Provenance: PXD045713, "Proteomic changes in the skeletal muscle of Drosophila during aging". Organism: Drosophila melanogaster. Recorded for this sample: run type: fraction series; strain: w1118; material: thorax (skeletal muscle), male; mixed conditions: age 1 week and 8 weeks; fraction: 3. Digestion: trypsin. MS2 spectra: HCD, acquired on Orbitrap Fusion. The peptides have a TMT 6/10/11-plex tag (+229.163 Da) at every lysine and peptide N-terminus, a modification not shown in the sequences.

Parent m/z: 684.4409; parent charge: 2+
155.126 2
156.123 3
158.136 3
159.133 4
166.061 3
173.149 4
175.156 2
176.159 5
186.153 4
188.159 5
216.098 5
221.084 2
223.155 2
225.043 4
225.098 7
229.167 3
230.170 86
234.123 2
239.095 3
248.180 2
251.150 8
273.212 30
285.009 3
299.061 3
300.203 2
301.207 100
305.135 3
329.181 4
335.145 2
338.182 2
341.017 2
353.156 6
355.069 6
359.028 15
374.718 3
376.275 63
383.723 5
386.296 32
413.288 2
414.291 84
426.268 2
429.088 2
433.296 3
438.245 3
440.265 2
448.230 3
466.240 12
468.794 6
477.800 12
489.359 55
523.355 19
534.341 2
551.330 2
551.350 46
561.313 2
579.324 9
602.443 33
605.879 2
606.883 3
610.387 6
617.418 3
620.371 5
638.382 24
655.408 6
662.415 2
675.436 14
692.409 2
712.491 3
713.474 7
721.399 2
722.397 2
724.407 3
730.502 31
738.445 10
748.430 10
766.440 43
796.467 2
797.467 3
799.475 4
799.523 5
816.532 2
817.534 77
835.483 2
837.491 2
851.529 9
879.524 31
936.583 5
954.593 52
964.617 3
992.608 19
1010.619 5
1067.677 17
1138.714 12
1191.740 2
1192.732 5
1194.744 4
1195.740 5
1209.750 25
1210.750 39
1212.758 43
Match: AHISQIIK, probability 70%
Neutral mass: 1366.867 Da
Peak assignments:
216.098 → internal SQ
223.155 → internal HI-CO
230.170 → intact tag
251.150 → internal HI
273.212 → a(1)
301.207 → b(1)
329.181 → internal ISQ
338.182 → internal HIS
374.718 → b(5)-H2O^2+
376.275 → y(1)
383.723 → b(5)^2+
440.265 → b(6)^2+
466.240 → internal HISQ
489.359 → y(2)
523.355 → a(3)
534.341 → y(7)^2+
551.350 → b(3)
602.443 → y(3)
610.387 → a(4)
620.371 → b(4)-H2O
638.382 → b(4)
675.436 → prec-H2O^2+
712.491 → y(4)-H2O
713.474 → y(4)-NH3
730.502 → y(4)
738.445 → a(5)
748.430 → b(5)-H2O
766.440 → b(5)
799.523 → y(5)-H2O
817.534 → y(5)
851.529 → a(6)
879.524 → b(6)
964.617 → a(7)
992.608 → b(7)
1067.677 → y(7)